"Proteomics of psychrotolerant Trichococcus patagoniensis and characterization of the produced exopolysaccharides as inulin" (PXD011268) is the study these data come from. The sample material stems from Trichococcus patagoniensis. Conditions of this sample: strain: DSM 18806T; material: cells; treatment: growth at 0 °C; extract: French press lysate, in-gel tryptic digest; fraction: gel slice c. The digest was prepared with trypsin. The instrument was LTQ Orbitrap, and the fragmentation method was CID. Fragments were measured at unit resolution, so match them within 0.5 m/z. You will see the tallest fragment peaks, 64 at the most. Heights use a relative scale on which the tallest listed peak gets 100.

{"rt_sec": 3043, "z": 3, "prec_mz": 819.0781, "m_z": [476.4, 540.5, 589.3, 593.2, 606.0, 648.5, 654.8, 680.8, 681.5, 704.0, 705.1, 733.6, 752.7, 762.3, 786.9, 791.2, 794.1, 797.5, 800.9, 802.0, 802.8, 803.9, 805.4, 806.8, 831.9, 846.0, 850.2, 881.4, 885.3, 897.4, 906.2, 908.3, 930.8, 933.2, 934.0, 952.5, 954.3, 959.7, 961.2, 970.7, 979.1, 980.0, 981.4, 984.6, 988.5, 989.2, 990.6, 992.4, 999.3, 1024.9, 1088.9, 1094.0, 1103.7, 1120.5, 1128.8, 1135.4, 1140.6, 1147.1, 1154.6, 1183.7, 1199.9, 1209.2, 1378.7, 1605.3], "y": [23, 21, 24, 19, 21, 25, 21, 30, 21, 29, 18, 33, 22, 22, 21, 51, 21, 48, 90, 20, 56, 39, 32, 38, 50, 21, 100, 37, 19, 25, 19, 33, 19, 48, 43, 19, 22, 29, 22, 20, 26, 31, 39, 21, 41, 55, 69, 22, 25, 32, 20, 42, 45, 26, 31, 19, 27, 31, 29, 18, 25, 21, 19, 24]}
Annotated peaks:
mz,ion
606.0,y5
850.2,y7 +PF
979.1,y8 +E
1094.0,y9 +D
654.8,y11++ +IT
797.5,y14++ +GID
1103.7,y20++
704.0,b6
681.5,b13++
1605.3,b15 +DE
1154.6,b21++
961.2,y8-H2O
794.1,b15-H2O++
990.6,y18++ or b18++
ID: TFNIIDTGGIDITDEPFMSQIK
Conf.: 99%
Modified residues: none | Calculated monoisotopic mass: 2454.1988 Da | Share of listed intensity explained: 26% | Bonds covered: 9 of 21 | Protein match: GTPase Der (der, A0A2T5ILJ8) | Location: 52-73 | Organism: Trichococcus patagoniensis | Precursor neutral mass: 2454.212 Da